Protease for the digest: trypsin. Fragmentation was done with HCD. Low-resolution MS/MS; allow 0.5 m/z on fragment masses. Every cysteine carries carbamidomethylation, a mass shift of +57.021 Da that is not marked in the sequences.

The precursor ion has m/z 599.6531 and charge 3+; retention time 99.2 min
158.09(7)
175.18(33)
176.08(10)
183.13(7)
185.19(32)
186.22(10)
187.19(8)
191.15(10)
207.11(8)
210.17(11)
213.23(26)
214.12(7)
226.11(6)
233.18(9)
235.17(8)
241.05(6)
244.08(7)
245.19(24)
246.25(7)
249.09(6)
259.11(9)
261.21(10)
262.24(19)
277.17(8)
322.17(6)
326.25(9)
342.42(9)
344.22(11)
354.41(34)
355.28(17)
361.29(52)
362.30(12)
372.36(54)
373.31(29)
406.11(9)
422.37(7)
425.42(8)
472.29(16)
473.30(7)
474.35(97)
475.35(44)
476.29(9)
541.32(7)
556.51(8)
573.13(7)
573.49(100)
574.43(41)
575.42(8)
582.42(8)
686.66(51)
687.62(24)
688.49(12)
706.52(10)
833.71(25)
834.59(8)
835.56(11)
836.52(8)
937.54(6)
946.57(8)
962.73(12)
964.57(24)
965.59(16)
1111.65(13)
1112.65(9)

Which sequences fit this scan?
DKEVSFEEFIVLVSR, near certain, 99%

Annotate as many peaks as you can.
175.18 is y1+ | 245.19 is y2-NH3+ | 262.24 is y2+ | 361.29 is y3+ | 362.30 is y3+ iso1 | 472.29 is b4+ | 473.30 is b4+ iso1 | 474.35 is y4+ | 541.32 is b5-H2O+ | 573.49 is y5+ | 574.43 is y5+ iso1 | 686.66 is y6+ | 687.62 is y6+ iso1 | 706.52 is b6+ | 833.71 is y7+ | 834.59 is y7+ iso1 | 835.56 is b7+ | 836.52 is b7+ iso1 | 946.57 is b8-H2O+ | 962.73 is y8+ | 964.57 is b8+ | 965.59 is b8+ iso1 | 1111.65 is b9+ | 1112.65 is b9+ iso1

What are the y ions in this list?
y1, y2, y3, y4, y5, y6, y7 and y8.

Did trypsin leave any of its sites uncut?
The enzyme failed to cut after K2, giving a count of 1.